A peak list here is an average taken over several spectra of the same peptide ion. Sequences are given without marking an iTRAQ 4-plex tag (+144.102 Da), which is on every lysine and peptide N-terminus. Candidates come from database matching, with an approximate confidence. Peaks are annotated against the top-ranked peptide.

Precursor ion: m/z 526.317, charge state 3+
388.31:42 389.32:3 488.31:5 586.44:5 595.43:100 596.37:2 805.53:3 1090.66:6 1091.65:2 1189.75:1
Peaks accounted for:
b10++	595.43
y2	388.31
b9	1090.66
y4	586.44
b3	488.31
b6	805.53
y2 isotope	389.32
b9 isotope	1091.65
b10	1189.75
Interpretation: IVMGLFGEVVPK
Reliability: fairly confident, 90%
Modified residues: only the fixed ones
Explained intensity: 99%
Bonds covered: 5 of 11
Protein's organism: Arabidopsis thaliana

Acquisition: Species of origin: Arabidopsis thaliana. Method used for fragmentation: CID. MS2 resolution: low (0.5 m/z tolerance).